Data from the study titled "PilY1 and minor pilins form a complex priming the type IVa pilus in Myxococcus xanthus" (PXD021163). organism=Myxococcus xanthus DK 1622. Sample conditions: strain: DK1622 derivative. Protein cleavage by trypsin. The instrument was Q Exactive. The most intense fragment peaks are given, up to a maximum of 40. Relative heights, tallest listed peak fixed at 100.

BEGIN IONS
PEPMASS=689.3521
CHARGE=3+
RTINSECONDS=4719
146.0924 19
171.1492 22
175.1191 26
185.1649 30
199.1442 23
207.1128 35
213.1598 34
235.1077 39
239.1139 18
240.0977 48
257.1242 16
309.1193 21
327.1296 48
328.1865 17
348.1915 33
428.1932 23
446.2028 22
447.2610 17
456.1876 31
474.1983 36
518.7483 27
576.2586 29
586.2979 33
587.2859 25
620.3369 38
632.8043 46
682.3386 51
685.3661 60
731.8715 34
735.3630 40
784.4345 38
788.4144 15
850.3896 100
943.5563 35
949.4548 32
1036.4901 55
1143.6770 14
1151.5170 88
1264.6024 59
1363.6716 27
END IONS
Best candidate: QQSFLVVLDSVDDTSKER
ID confidence: confident
Modified residues: none | Calculated monoisotopic mass: 2065.0328 Da | Intensity explained: 88% | Bonds covered: 12 of 17
Explained peaks:
ion	m/z
internal VV-CO	171.1492
y1	175.1191
internal LV-CO	185.1649
internal VV	199.1442
internal SF-CO	207.1128
internal LV	213.1598
internal SF	235.1077
b2-H2O	239.1139
b2-NH3	240.0977
b2	257.1242
b3-NH3	327.1296
internal VLD	328.1865
internal SFL	348.1915
internal SFLV	447.2610
b4-NH3	474.1983
y9 2+	518.7483
y10 2+	576.2586
b5-H2O	586.2979
b5-NH3	587.2859
y5	620.3369
y11 2+	632.8043
y12 2+	682.3386
b6-H2O	685.3661
y13 2+	731.8715
y6	735.3630
b7-H2O	784.4345
y14 2+	788.4144
y7	850.3896
y8	949.4548
y9	1036.4901
y10	1151.5170
y11	1264.6024
y12	1363.6716